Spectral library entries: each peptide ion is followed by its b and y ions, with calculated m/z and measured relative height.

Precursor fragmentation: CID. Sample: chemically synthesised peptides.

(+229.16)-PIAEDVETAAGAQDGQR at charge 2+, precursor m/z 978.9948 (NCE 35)
360.199(0.40) <y3>,
440.307(0.22) <b2>,
475.226(0.04) <y4>,
511.344(0.18) <b3>,
601.792(0.03) <y12(2+)>,
603.284(0.04) <y5>,
640.387(0.41) <b4>,
659.305(0.03) <y13(2+)>,
674.322(0.05) <y6>,
731.343(0.18) <y7>,
755.414(1.00) <b5>,
759.345(0.04) <y15(2+)>,
802.380(0.24) <y8>,
815.887(0.07) <y16(2+)>,
854.482(0.29) <b6>,
873.417(0.20) <y9>,
983.525(0.10) <b7>,
1084.572(0.14) <b8>,
1103.508(0.22) <y11>,
1155.609(0.18) <b9>,
1202.576(0.69) <y12>,
1226.647(0.28) <b10>,
1283.668(0.12) <b11>,
1317.603(0.19) <y13>,
1354.705(0.08) <b12>,
1446.646(0.16) <y14>,
1482.764(0.04) <b13>,
1517.683(0.21) <y15>,
1597.791(0.43) <b14>,
1630.767(0.04) <y16>,
1782.871(0.08) <b16>

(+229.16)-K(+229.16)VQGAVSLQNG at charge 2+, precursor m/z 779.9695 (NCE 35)
318.141(0.02) <y3>,
431.225(0.02) <y4>,
471.810(0.14) <b5(2+)>,
518.257(0.01) <y5>,
521.345(0.28) <b6(2+)>,
564.861(0.42) <b7(2+)>,
587.428(0.09) <b1>,
617.325(0.02) <y6>,
621.403(0.25) <b8(2+)>,
685.432(1.00) <b9(2+)>,
686.497(0.12) <b2>,
688.362(0.01) <y7>,
742.453(0.75) <b10(2+)>,
745.384(0.02) <y8>,
814.555(0.09) <b3>,
871.577(0.03) <b4>,
873.442(0.02) <y9>,
942.614(0.11) <b5>,
972.511(0.01) <y10>,
1041.682(0.26) <b6>,
1128.714(0.10) <b7>,
1241.798(0.11) <b8>,
1369.857(0.01) <b9>

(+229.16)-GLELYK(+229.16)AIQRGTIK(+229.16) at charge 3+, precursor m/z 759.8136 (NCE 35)
287.192(0.04) <b1>,
376.276(0.36) <y1>,
400.276(0.07) <b2>,
402.269(0.04) <y5(2+)>,
489.360(0.09) <y2>,
522.840(0.04) <y7(2+)>,
529.318(0.29) <b3>,
558.359(0.09) <y8(2+)>,
581.865(0.11) <b6(2+)>,
590.407(0.09) <y3>,
617.384(0.18) <b7(2+)>,
642.402(0.13) <b4>,
647.429(0.31) <y4>,
673.926(0.18) <b8(2+)>,
736.987(0.18) <y9(2+)>,
737.955(1.00) <b9(2+)>,
803.530(0.09) <y5>,
805.466(0.11) <b5>,
816.006(0.20) <b10(2+)>,
818.519(0.22) <y10(2+)>,
844.517(0.09) <b11(2+)>,
875.061(0.29) <y11(2+)>,
895.040(0.20) <b12(2+)>,
931.589(0.09) <y6>,
939.582(0.24) <y12(2+)>,
951.582(0.27) <b13(2+)>,
996.125(0.11) <y13(2+)>,
1044.673(0.11) <y7>,
1115.710(0.02) <y8>,
1162.724(0.04) <b6>,
1233.761(0.02) <b7>,
1346.845(0.04) <b8>,
1474.903(0.02) <b9>

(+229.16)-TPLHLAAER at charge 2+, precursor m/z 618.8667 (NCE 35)
175.119(0.03) <y1>,
304.162(0.03) <y2>,
331.218(0.31) <b1>,
339.710(0.17) <b4(2+)>,
348.693(0.03) <y6(2+)>,
375.199(0.02) <y3>,
396.252(0.14) <b5(2+)>,
431.771(0.17) <b6(2+)>,
446.236(0.06) <y4>,
453.761(0.04) <y8(2+)>,
467.290(0.13) <b7(2+)>,
531.811(0.16) <b8(2+)>,
541.355(0.13) <b3>,
559.320(0.08) <y5>,
678.414(0.11) <b4>,
696.379(0.09) <y6>,
791.498(0.10) <b5>,
809.463(0.03) <y7>,
862.535(0.07) <b6>,
906.516(1.00) <y8>,
933.572(0.05) <b7>,
1062.615(0.20) <b8>

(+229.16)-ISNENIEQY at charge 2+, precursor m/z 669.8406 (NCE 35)
310.140(0.13) <y2>,
343.254(0.03) <b1>,
430.286(0.02) <b2>,
439.182(0.15) <y3>,
544.329(0.04) <b3>,
552.266(0.02) <y4>,
673.372(0.01) <b4>,
787.415(0.12) <b5>,
795.352(0.01) <y6>,
900.499(1.00) <b6>,
909.395(0.01) <y7>,
996.427(0.02) <y8>,
1029.541(0.43) <b7>,
1157.600(0.03) <b8>

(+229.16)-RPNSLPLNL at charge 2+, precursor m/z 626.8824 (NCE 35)
246.145(0.04) <y2>,
342.703(0.02) <b4(2+)>,
386.271(0.04) <b1>,
399.245(0.05) <b5(2+)>,
447.772(0.12) <b6(2+)>,
456.282(0.13) <y4>,
504.314(0.17) <b7(2+)>,
561.335(1.00) <b8(2+)>,
597.367(0.02) <b3>,
684.399(0.03) <b4>,
797.483(0.26) <b5>,
867.493(0.03) <y8>,
1007.620(0.10) <b7>,
1121.663(0.01) <b8>

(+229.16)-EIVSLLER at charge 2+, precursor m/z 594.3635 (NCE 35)
175.119(0.26) <y1>,
304.162(0.04) <y2>,
359.213(0.60) <b1>,
417.246(0.04) <y3>,
472.297(0.49) <b2>,
530.330(0.09) <y4>,
571.365(0.46) <b3>,
617.362(0.31) <y5>,
658.397(0.57) <b4>,
716.430(0.47) <y6>,
771.481(0.97) <b5>,
829.514(0.81) <y7>,
884.565(0.89) <b6>,
1013.608(1.00) <b7>

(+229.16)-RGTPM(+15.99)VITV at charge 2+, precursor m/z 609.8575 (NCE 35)
219.134(0.02) <y2>,
394.718(0.03) <b5(2+)>,
444.252(0.09) <b6(2+)>,
500.794(0.24) <b7(2+)>,
544.340(0.01) <b3>,
551.318(0.13) <b8(2+)>,
578.322(1.00) <y5>,
887.497(0.02) <b6>,
1000.581(0.03) <b7>

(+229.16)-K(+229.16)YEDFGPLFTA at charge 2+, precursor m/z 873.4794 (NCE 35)
548.308(0.04) <y5>,
571.318(0.05) <b5(2+)>,
587.428(0.04) <b1>,
599.829(0.13) <b6(2+)>,
605.329(0.01) <y6>,
648.355(0.24) <b7(2+)>,
704.897(1.00) <b8(2+)>,
750.491(0.02) <b2>,
752.398(0.06) <y7>,
778.432(0.90) <b9(2+)>,
828.956(0.40) <b10(2+)>,
879.534(0.03) <b3>,
994.561(0.30) <b4>,
1141.629(0.11) <b5>,
1198.651(0.14) <b6>,
1408.788(0.05) <b8>,
1555.856(0.01) <b9>

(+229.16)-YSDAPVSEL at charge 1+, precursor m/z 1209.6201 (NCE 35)
393.234(0.05) <b1>,
480.266(0.06) <b2>,
544.298(0.03) <y5>,
595.292(1.00) <b3>,
615.335(0.02) <y6>,
666.330(0.45) <b4>,
763.382(0.10) <b5>,
862.451(0.27) <b6>,
949.483(0.15) <b7>,
1078.525(0.42) <b8>

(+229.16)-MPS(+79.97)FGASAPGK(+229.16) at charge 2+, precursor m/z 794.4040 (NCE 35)
361.211(0.93) <b1>,
376.276(0.24) <y1>,
433.297(0.04) <y2>,
458.263(0.05) <b2>,
530.350(1.00) <y3>,
565.776(0.23) <y9(2+)>,
601.387(0.35) <y4>,
614.302(0.09) <y10(2+)>,
625.262(0.04) <b3>,
688.419(0.26) <y5>,
759.456(0.13) <y6>,
772.330(0.14) <b4>,
816.478(0.34) <y7>,
829.352(0.07) <b5>,
900.389(0.16) <b6>,
963.546(0.56) <y8>,
987.421(0.04) <b7>,
1058.458(0.09) <b8>,
1130.544(0.59) <y9>,
1212.532(0.03) <b10>,
1227.597(0.47) <y10>

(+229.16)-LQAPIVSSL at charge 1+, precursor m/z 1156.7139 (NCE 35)
343.254(0.08) <b1>,
471.313(0.47) <b2>,
542.350(0.74) <b3>,
615.371(0.10) <y6>,
639.403(0.12) <b4>,
686.408(0.04) <y7>,
752.487(0.66) <b5>,
814.467(0.04) <y8>,
851.555(1.00) <b6>,
938.587(0.53) <b7>,
1025.619(0.35) <b8>

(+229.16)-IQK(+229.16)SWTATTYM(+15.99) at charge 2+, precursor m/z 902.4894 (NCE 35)
329.117(0.06) <y2>,
343.254(0.06) <b1>,
551.345(0.11) <b5(2+)>,
602.249(0.28) <y5>,
637.387(0.39) <b7(2+)>,
687.911(0.72) <b8(2+)>,
738.435(1.00) <b9(2+)>,
819.966(0.89) <b10(2+)>,
828.571(0.28) <b3>,
1101.682(0.11) <b5>,
1202.730(0.11) <b6>,
1273.767(0.11) <b7>,
1374.815(0.11) <b8>